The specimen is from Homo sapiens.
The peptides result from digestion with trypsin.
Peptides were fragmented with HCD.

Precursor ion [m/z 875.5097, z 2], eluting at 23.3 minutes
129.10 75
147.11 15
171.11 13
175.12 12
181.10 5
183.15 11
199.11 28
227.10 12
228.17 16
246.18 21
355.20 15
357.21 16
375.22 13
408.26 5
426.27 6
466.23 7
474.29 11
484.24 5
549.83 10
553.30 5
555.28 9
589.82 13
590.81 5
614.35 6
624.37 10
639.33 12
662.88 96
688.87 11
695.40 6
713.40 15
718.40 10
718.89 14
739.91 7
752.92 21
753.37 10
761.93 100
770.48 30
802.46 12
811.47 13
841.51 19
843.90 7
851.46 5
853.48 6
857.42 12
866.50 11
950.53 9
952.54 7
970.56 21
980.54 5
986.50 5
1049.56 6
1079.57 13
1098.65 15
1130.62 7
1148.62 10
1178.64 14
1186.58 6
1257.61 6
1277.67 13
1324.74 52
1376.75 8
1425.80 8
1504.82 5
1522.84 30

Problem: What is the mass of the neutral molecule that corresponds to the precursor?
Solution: By the relation M = (m/z − 1.00728) × 2, M is 1749.005 Da.

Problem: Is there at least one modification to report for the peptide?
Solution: None.

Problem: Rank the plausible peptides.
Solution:
1. KVPTPEKEAPAKVEVK (firm)

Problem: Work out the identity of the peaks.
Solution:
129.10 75 y1-H2O
147.11 15 y1
171.11 13 internal PT-CO
175.12 12 unknown
181.10 5 internal PT-H2O
183.15 11 unknown
199.11 28 internal PT
227.10 12 internal PE
228.17 16 b2
246.18 21 y2
355.20 15 internal PEK
357.21 16 y3-H2O
375.22 13 y3
408.26 5 b4-H2O
426.27 6 b4
466.23 7 unknown
474.29 11 y4
484.24 5 internal PEKE
549.83 10 y10++
553.30 5 internal PTPEK
555.28 9 internal PEKEA
589.82 13 unknown
590.81 5 unknown
614.35 6 y11++
624.37 10 internal PAKVEV
639.33 12 unknown
662.88 96 y12++
688.87 11 unknown
695.40 6 unknown
713.40 15 y13++
718.40 10 unknown
718.89 14 unknown
739.91 7 unknown
752.92 21 b14++
753.37 10 unknown
761.93 100 y14++
770.48 30 y7
802.46 12 b15++
811.47 13 y15++
841.51 19 y8
843.90 7 unknown
851.46 5 unknown
853.48 6 unknown
857.42 12 unknown
866.50 11 p-H2O++
950.53 9 unknown
952.54 7 y9-H2O
970.56 21 y9
980.54 5 b9
986.50 5 unknown
1049.56 6 unknown
1079.57 13 unknown
1098.65 15 y10
1130.62 7 b11-H2O
1148.62 10 b11
1178.64 14 unknown
1186.58 6 unknown
1257.61 6 unknown
1277.67 13 unknown
1324.74 52 y12
1376.75 8 unknown
1425.80 8 y13
1504.82 5 b14
1522.84 30 y14

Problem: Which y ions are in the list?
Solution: y1, y2, y3, y4, y7, y8, y9, y10, y11, y12, y13, y14 and y15.

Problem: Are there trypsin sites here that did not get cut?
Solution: 3 altogether: after K1, K7 and K12.